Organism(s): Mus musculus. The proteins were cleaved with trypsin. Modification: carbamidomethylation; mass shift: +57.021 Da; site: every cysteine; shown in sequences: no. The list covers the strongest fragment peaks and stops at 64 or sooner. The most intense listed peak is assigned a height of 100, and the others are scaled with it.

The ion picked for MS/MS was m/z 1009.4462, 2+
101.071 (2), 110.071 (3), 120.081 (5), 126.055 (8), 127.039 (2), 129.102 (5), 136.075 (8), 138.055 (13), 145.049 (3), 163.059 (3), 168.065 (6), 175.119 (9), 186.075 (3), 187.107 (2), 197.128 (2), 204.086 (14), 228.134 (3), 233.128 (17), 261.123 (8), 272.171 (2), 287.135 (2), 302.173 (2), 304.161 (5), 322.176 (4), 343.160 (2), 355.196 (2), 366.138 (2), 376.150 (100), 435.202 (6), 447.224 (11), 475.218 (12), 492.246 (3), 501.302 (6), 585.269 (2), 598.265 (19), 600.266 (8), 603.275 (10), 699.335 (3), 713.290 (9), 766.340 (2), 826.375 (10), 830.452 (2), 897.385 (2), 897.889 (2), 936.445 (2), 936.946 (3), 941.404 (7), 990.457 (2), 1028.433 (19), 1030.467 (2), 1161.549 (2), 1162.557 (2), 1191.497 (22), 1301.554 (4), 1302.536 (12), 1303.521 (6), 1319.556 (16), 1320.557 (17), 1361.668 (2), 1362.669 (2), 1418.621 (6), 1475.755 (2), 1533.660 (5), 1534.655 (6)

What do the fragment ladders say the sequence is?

Converting the precursor at m/z 1009.4462 (2+) to neutral mass gives 2016.878 Da.

Beginning at water plus a proton (19.018), read the y ions from the C-terminus:
y1 175.119: +156.101 = R
y2 304.161: +129.042 = E
y3 435.202: +131.041 = M
y4 598.265: +163.063 = Y
y5 713.290: +115.025 = D
y6 826.375: +113.085 = L/I
y7 941.404: +115.029 = D
y8 1028.433: +87.029 = S
y9 1191.497: +163.064 = Y
y10 1319.556: +128.059 = Q
y11 1418.621: +99.065 = V
y12 1533.660: +115.039 = D
From the final y ion to the full peptide (MH+): 484.23 = an unread stretch

b series read N-terminus first; origin at a proton (1.007):
b ion 322.176: +321.169 = an unread stretch
b ion 600.266: +278.090 = a gap, perhaps D + Y, or F + M, or M + M(+15.99)
b ion 699.335: +99.069 = V
b ion 990.457: +291.122 = a gap, perhaps Q + Y

From b 322.176, y 1533.660 and the neutral mass: 163.06 = Y

What the steps support is <gap 321.169>YDVQYSDLDYMER; they leave the rest open. L stands for leucine or isoleucine, which have the same mass.

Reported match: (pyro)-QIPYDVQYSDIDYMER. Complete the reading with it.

321.169 Da is (pyro)-QIP, whose residues add up to 321.169.
The whole peptide comes to 2016.878 Da, against 2016.878 measured.

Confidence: almost certain
Assigned peaks: imm Q = 101.071; imm Y = 136.075; y1 = 175.119; a2 = 197.128; y2-NH3 = 287.135; y2 = 304.161; b3 = 322.176; internal DVQ = 343.160; internal PYD = 376.150; y3 = 435.202; internal PYDV = 475.218; y4 = 598.265; b5 = 600.266; internal PYDVQ = 603.275; b6 = 699.335; y5 = 713.290; internal PYDVQY = 766.340; y6 = 826.375; y14^2+ = 897.385; y14^2+ isotope = 897.889; y7 = 941.404; b8 = 990.457; y8 = 1028.433; y9 = 1191.497; y10-H2O = 1301.554; y10-NH3 = 1302.536; y10 = 1319.556; y10 isotope = 1320.557; y11 = 1418.621; y12 = 1533.660; y12 isotope = 1534.655